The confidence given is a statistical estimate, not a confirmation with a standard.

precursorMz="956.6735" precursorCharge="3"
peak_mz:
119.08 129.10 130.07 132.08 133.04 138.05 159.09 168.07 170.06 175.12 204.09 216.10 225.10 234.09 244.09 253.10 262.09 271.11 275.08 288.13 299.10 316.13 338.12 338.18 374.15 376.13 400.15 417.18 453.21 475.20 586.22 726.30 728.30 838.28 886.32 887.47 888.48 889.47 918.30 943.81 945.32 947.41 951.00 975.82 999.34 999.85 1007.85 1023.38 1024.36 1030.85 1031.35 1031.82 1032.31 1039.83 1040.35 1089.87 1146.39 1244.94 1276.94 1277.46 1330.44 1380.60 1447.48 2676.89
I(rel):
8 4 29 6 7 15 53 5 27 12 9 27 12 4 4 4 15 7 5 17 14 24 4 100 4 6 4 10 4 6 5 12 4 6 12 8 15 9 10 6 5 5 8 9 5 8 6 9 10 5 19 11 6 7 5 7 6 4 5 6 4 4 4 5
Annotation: y2 338.18; imm(W) 159.09; b2 316.13; y16-NH3++ 1031.35; a2 288.13; internal TC[Carbamidomethyl] 262.09; y1 175.12; y7 886.32; y6 726.30; y14++ 918.30; b3 417.18; y8 1023.38; y15++ 975.82; precursor-NH3+++ 951.00; imm(C(cam)) 133.04; y16++ 1039.83; y13++ 838.28; y18++ 1146.39; internal TC[Carbamidomethyl]N 376.13; internal TC[Carbamidomethyl]NV 475.20; y16-CH4SO++ 1007.85; internal C[Carbamidomethyl]N 275.08; y20++ 1276.94; y16-H2O++ 1030.85; b21-NH3 2676.89; internal TC[Carbamidomethyl]-CO 234.09; y10 1330.44; y20-CH4SO++ 1244.94; y3 453.21
Suggested sequence: WETC[Carbamidomethyl]NVQDC[Carbamidomethyl]SEEC[Carbamidomethyl]M[Oxidation]HC[Carbamidomethyl]SGEDYR, probability 0.99
Molecular formula: C111H162N34O46S5
Error: +0.0 ppm
Intensity explained: 56%
Backbone bonds with an ion: 14 of 21
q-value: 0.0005
Species: Salmo salar
Measured neutral mass: 2866.999 Da
Order not shown by the fragments: W1-E2, N5-V6, S10-E12, C13-M14, S17-E19

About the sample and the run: The sample was obtained from Salmo salar. Sample details: material: blood serum. The protein sample was treated with trypsin for digestion. MS2 spectra: HCD, acquired on Q Exactive.